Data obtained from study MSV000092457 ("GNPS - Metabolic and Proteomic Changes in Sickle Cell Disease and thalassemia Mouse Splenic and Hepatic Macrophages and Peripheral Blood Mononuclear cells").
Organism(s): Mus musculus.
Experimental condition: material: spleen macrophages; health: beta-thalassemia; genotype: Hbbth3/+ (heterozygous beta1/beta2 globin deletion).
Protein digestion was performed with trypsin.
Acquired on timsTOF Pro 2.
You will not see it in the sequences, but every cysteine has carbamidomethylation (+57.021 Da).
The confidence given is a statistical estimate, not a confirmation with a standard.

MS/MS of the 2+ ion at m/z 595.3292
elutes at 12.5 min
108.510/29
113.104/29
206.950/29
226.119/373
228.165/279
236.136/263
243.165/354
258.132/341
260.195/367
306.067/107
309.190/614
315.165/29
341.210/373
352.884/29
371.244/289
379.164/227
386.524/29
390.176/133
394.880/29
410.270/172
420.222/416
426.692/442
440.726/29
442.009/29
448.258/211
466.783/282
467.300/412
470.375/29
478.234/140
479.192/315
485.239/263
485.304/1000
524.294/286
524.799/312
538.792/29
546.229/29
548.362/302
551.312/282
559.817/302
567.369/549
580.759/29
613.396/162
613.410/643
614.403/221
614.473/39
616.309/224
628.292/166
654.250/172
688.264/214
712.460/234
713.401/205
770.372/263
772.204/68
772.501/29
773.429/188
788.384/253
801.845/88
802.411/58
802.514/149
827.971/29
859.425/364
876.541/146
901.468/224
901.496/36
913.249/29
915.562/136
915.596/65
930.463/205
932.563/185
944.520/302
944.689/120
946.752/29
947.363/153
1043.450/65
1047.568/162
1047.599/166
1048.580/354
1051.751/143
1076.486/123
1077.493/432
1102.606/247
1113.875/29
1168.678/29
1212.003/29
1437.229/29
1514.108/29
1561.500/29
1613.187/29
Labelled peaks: {"243.165": "y2-NH3", "260.195": "y2", "466.783": "y8 2+", "485.304": "y4", "524.294": "y9 2+", "524.799": "y9 2+ M+1", "551.312": "y10-NH3 2+", "559.817": "y10 2+", "613.396": "y5", "712.460": "y6", "802.411": "b8", "930.463": "b9", "932.563": "y8", "1047.568": "y9"}
Peptide call: AADGYVKPQIK [99%]
Intensity explained: 25% | Bonds covered: 8 of 10 | Precursor neutral mass: 1188.644 Da